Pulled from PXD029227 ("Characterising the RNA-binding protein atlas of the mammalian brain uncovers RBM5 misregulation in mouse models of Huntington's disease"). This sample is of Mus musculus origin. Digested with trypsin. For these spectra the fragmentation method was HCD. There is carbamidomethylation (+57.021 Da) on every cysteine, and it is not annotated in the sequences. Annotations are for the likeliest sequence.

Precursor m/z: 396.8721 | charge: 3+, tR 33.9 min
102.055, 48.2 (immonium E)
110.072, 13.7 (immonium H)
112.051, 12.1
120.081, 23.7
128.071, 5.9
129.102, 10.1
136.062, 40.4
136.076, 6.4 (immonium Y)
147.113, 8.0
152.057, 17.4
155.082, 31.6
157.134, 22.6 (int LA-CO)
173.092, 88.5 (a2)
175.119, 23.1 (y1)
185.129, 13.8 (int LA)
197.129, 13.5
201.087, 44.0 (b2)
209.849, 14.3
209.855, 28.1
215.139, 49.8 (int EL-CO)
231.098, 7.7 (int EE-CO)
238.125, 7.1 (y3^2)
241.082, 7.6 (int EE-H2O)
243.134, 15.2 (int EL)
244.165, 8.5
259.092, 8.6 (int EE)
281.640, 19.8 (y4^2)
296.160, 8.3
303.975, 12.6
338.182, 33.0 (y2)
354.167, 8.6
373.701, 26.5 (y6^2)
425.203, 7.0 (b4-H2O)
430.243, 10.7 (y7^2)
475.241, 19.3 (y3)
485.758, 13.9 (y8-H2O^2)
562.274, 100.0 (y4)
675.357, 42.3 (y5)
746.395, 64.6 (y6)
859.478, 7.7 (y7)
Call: AEELALSHYR
Reliability: 0.99
Molecular formula: C52H81N15O17; Monoisotopic mass: 1187.5935 Da; Intensity explained: 74%; Bond coverage: 8 of 9